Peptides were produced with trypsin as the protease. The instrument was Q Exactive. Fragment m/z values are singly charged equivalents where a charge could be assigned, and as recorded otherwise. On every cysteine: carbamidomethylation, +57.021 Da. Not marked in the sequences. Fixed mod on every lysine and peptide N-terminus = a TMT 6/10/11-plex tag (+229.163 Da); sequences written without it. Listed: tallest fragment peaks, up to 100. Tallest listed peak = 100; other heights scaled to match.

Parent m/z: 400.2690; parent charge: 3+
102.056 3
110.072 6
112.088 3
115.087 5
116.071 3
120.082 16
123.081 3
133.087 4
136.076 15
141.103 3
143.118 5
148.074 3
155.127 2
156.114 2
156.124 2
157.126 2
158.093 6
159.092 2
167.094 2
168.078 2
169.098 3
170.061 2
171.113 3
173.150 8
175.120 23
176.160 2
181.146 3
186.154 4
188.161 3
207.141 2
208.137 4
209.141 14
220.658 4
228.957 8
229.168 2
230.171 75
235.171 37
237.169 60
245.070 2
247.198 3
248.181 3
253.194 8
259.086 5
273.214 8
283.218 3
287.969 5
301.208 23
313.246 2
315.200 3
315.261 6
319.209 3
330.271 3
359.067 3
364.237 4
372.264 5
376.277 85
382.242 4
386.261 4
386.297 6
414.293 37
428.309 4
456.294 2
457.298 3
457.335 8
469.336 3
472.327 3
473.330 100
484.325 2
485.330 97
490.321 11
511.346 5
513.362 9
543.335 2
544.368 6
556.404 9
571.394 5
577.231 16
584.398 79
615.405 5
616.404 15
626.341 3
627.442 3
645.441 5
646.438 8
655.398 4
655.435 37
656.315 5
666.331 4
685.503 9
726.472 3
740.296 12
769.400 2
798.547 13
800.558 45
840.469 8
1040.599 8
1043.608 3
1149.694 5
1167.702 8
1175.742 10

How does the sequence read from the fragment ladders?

Charge 3+ and m/z 400.2690 put the neutral mass of the precursor at 1197.785 Da.

Beginning at water plus a proton (19.018), read the y ions from the C-terminus:
y1 376.277: +357.259 = K(+229.16)
y2 473.330: +97.053 = P
y3 544.368: +71.038 = A
y4 615.405: +71.037 = A
Step from the final y ion to the whole peptide (MH+): 583.39 = a stretch of undetermined residues

Stepping through the b ions from the N-terminus, beginning from a proton (1.007):
b1 301.208: +300.201 = A with the terminal +229.16
b2 414.293: +113.085 = L/I
b3 485.330: +71.037 = A
b4 584.398: +99.068 = V
b5 655.435: +71.037 = A
b6 726.472: +71.037 = A
Beyond the last b ion, up to the whole peptide (MH+, less water): 454.31 = a mass that would fit K(+229.16) + P

Result: ALAVAAPK, 1197.785 Da (calculated). Note that the steps do not separate L from I.

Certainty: 99%
Fragment annotation: y2 at 473.330, b3 at 485.330, y1 at 376.277, b4 at 584.398, tag ion at 230.171, y2 2+ at 237.169, b2 at 414.293, b5 at 655.435, b1 at 301.208, a4 at 556.404, a1 at 273.214, a3 at 457.335, y3 at 544.368, a2 at 386.297, int AV-CO at 143.118, y4 at 615.405, int AP at 169.098, int AV at 171.113, int AP-CO at 141.103, b6 at 726.472, a5 at 627.442